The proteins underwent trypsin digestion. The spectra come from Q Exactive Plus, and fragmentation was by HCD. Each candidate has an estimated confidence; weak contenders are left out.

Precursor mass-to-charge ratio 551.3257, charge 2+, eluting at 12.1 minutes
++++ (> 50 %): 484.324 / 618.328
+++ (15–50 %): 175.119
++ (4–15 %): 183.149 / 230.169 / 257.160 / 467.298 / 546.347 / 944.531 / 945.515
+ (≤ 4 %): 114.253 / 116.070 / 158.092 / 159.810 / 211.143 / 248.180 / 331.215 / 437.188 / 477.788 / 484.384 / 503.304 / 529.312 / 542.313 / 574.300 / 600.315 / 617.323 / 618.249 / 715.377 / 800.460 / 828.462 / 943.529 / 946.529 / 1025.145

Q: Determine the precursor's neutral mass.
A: Mass (neutral) 1100.637 Da, computed as (m/z − 1.00728) × 2.

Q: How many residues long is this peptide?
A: 8 residues long.

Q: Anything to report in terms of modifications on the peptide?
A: Yes, the peptide is modified: a TMT 6/10/11-plex tag on the N-terminus.

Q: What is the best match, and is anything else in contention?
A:
#1 [+229.1629]-TATDPIVR (firm)

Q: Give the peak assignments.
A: y1-NH3 = 158.09 | y1 = 175.12 | int(PI-CO) = 183.15 | int(PI) = 211.14 | intact tag = 230.17 | y2-NH3 = 257.16 | b1 = 331.22 | y4-NH3 = 467.30 | y4 = 484.32 | b3 = 503.30 | prec-H2O++ = 542.31 | b4-H2O = 600.32 | b4 = 618.33 | b5 = 715.38 | b6 = 828.46

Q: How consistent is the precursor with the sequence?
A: We calculate m/z 551.3269, so the error is -2.2 ppm.

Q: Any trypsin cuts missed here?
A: No missed cleavages.